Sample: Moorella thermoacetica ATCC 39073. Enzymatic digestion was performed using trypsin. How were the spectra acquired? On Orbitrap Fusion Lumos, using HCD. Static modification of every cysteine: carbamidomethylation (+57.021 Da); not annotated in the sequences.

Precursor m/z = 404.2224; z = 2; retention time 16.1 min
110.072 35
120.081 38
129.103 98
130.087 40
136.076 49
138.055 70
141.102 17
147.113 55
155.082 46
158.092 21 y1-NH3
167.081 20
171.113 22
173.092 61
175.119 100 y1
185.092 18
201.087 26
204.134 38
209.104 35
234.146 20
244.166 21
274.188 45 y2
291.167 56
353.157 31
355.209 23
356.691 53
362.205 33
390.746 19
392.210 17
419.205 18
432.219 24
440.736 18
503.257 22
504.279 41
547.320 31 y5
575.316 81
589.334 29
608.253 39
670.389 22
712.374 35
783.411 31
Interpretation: M(ox)LTATVR
P(correct): 90%
Formula: C33H62N10O11S
Calculated monoisotopic mass: 806.4320 Da
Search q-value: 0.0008
Neutral mass: 806.430 Da
Stretches of unproven order: M1-L2, T3-T5
Further peaks fit a co-eluting peptide: AEMPAHATEVR (3+, m/z 404.53): b2 201.087, y4 504.279, y5 575.316, y6 712.374, y7 783.411